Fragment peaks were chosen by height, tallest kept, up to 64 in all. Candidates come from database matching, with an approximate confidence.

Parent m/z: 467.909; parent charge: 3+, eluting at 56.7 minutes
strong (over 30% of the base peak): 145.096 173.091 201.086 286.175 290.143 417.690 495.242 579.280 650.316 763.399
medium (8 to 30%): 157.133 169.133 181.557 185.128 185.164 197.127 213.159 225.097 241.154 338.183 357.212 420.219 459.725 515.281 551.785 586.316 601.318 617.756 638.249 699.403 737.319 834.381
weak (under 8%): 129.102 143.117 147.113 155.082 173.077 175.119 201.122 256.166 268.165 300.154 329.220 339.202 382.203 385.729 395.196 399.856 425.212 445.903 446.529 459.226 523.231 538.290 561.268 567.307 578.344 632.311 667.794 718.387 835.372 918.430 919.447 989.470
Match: AEVLAGEGHLYSR
Certainty: almost certain, 99%
Formula: C61H96N18O20
Backbone bonds with an ion: 8 of 12
Species: Mus musculus
Specificity: one end was not made by the enzyme
Order not shown by the fragments: A1-E2, G6-G8, Y11-S12
Fragment assignments: 173.091 (a2) | 175.119 (y1) | 201.086 (b2) | 300.154 (b3) | 338.183 (y5++) | 425.212 (y3) | 459.725 (y8++) | 495.242 (y9++) | 538.290 (y4) | 551.785 (y10++) | 601.318 (y11++) | 918.430 (y8) | 989.470 (y9)

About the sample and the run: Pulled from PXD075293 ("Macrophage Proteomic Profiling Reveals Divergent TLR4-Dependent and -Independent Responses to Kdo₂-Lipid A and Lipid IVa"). organism=Mus musculus. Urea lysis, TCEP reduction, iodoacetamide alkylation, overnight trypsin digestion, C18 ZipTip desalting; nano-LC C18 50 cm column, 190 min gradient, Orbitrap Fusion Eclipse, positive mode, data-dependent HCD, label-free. Experimental condition: strain: immortalized bone-marrow-derived macrophages (iBMDM); material: cells; genotype: AOAH knockout; treatment: Pam3CSK4 priming then transfected Kdo2-lipid A (double stimulation); time: 6 h priming then 24 h transfection. The peptides result from digestion with trypsin. Spectra were acquired by HCD fragmentation.